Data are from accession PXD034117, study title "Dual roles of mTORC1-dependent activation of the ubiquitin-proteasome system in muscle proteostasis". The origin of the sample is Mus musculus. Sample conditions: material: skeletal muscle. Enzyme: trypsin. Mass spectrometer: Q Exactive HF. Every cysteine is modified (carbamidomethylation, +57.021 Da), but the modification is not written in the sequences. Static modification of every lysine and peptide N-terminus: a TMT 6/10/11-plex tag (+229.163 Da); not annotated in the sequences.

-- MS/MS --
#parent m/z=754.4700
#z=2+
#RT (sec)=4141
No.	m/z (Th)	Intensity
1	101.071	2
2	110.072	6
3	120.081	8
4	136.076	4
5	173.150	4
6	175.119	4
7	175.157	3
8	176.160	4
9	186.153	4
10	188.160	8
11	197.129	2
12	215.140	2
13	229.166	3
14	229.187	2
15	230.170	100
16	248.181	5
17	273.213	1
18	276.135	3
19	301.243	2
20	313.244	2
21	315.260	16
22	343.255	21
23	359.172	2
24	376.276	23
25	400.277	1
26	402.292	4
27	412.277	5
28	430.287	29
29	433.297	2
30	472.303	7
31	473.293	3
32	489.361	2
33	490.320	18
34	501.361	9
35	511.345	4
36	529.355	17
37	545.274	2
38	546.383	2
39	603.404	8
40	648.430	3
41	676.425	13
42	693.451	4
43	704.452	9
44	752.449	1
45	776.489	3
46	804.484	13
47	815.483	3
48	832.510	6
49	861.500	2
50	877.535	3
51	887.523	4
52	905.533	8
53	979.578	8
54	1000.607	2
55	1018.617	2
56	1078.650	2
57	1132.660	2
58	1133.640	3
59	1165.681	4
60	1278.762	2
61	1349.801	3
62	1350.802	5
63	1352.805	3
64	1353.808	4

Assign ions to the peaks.
376.276: y1 +K, 490.320: y2 +N, 603.404: y3 +I, 704.452: y4 +T, 832.510: y5 +Q, 979.578: y6 +F, 1078.650: y7 +V, 1165.681: y8 +S, 343.255: b1 +L, 430.287: b2 +S, 529.355: b3 +V, 676.425: b4 +F, 804.484: b5 +Q, 905.533: b6 +T, 1018.617: b7 +I, 1132.660: b8 +N, 473.293: y2-NH3, 815.483: y5-NH3, 412.277: b2-H2O, 511.345: b3-H2O, 887.523: b6-H2O, 1000.607: b7-H2O, 315.260: a1, 402.292: a2, 501.361: a3, 648.430: a4, 776.489: a5, 877.535: a6, 197.129: internal-TI-H2O, 215.140: internal-TI, 276.135: internal-FQ, 101.071: immonium Q, 120.081: immonium F, 230.170: tag ion

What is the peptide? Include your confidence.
{"LSVFQTINK": 0.99}

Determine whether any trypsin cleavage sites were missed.
Zero missed sites.

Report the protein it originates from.
Monocarboxylate transporter 1 (Slc16a1, P53986), residues 236 to 244.

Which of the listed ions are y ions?
y1, y2, y3, y4, y5, y6, y7 and y8.

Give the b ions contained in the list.
b1, b2, b3, b4, b5, b6, b7 and b8.